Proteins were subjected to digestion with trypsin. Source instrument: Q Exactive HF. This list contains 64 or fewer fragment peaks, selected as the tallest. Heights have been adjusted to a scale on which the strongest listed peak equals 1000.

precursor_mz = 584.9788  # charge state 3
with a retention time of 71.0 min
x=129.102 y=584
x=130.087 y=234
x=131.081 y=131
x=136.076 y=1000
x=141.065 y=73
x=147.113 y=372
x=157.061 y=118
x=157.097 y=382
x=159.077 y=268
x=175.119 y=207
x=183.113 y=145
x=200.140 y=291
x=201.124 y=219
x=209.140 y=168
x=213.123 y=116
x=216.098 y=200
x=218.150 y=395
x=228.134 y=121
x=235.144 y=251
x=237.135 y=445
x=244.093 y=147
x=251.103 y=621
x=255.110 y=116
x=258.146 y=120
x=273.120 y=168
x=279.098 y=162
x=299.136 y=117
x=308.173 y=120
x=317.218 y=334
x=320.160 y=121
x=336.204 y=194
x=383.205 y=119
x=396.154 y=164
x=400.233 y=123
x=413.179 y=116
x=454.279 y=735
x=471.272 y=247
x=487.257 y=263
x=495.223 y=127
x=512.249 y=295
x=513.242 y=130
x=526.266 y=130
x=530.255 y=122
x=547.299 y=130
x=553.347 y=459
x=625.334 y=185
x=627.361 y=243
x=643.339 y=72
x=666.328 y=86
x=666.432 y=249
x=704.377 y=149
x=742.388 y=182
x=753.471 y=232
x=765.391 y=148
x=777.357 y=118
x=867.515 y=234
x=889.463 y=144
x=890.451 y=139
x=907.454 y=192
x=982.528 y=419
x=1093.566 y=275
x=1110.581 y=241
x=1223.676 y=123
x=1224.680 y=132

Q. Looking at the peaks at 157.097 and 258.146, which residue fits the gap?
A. Here the gap is 101.049, a match for threonine (T) with its residue mass of 101.048.

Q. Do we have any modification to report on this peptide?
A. None to report.

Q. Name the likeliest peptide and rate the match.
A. VGTGTNIQDNSLVHVAK, 0.90

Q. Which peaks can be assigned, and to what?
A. 129.102 -> a2, 130.087 -> y1-NH3, 131.081 -> internal-GT-CO, 141.065 -> internal-GT-H2O, 147.113 -> y1, 157.097 -> b2, 159.077 -> internal-GT, 200.140 -> y2-H2O, 201.124 -> y2-NH3, 209.140 -> internal-VH-CO, 216.098 -> internal-TN, 218.150 -> y2, 228.134 -> internal-NI, 237.135 -> internal-VH, 244.093 -> internal-QD, 255.110 -> internal-GTN-H2O, 258.146 -> b3, 273.120 -> internal-GTN, 308.173 -> internal-HVA, 317.218 -> y3, 336.204 -> internal-VHV, 454.279 -> y4, 512.249 -> b6-H2O, 530.255 -> b6, 553.347 -> y5, 625.334 -> b7-H2O, 643.339 -> b7, 666.432 -> y6, 753.471 -> y7, 867.515 -> y8, 982.528 -> y9, 1093.566 -> y10-NH3, 1110.581 -> y10, 1223.676 -> y11, 1224.680 -> y11 isotope

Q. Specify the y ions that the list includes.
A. y1, y2, y3, y4, y5, y6, y7, y8, y9, y10 and y11.

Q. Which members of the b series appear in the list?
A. b2, b3, b6 and b7.